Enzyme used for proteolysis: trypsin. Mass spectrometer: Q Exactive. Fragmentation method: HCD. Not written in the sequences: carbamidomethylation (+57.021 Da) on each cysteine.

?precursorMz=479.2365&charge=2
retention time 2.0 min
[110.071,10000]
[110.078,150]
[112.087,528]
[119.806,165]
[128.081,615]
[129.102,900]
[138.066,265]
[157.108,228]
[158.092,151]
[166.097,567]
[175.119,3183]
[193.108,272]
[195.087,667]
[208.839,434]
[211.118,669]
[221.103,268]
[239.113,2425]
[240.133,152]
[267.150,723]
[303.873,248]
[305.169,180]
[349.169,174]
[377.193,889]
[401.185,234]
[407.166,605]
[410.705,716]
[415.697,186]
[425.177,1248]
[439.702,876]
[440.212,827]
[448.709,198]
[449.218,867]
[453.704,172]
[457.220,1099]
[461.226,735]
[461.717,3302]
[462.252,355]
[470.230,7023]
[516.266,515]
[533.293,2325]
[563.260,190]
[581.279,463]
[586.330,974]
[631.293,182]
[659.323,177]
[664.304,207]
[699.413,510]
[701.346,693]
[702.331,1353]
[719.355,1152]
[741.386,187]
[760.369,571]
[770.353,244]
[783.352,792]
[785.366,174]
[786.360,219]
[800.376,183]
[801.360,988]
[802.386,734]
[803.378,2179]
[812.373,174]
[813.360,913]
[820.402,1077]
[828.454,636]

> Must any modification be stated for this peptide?
Yes. Modification list: oxidation on W6.

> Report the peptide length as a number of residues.
7 residues long.

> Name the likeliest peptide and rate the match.
HTADRW[Oxidation]R
P(correct): 90%

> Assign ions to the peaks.
110.071 = immonium H | 470.230 = precursor-H2O²⁺ | 175.119 = y1 | 239.113 = b2 | 533.293 = y3 | 803.378 = y6-NH3 | 702.331 = y5-NH3 | 425.177 = b4 | 719.355 = y5 | 820.402 = y6 | 377.193 = y2 | 783.352 = b6 | 802.386 = y6-H2O | 410.705 = y6²⁺ | 701.346 = y5-H2O | 211.118 = a2 | 407.166 = b4-H2O | 112.087 = immonium R-NH3 | 516.266 = y3-NH3 | 581.279 = b5 | 221.103 = b2-H2O | 157.108 = y1-H2O | 631.293 = y4-NH3 | 158.092 = y1-NH3

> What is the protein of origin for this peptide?
Heat shock protein beta-1 (HSPB1, P04792), residues 90 to 96.

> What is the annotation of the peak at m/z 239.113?
m/z 239.113 = b2; the first 2 residues (HT), charge 1+.

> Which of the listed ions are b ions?
b2, b4, b5 and b6.